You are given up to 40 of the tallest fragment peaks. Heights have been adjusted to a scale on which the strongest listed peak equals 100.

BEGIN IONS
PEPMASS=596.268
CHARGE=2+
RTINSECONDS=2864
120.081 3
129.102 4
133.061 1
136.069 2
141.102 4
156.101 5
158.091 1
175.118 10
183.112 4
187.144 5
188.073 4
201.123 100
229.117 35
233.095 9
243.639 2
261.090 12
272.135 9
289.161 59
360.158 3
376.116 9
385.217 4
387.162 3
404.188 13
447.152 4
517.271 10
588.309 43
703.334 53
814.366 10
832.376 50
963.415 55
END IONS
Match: DIMEDAIDNR
Chance of being right: 99%
Modified residues: none
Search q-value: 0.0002
Observed mass: 1190.521 Da
Stretches of unproven order: D1-I2
Ion assignments:
a2	201.123
y2	289.161
y8	963.415
y6	703.334
y7	832.376
y5	588.309
b2	229.117
y3	404.188
int. ME	261.090
y1	175.118
y4	517.271
y7-H2O	814.366
int. ME-CO	233.095
y2-NH3	272.135
int. MED	376.116
int. MEDA	447.152
b3	360.158
y3-NH3	387.162
y1-NH3	158.091

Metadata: Sample source (organism): Homo sapiens. Sample details: material: cancer cell line. Protease for the digest: trypsin. MS/MS acquired on Q Exactive Plus.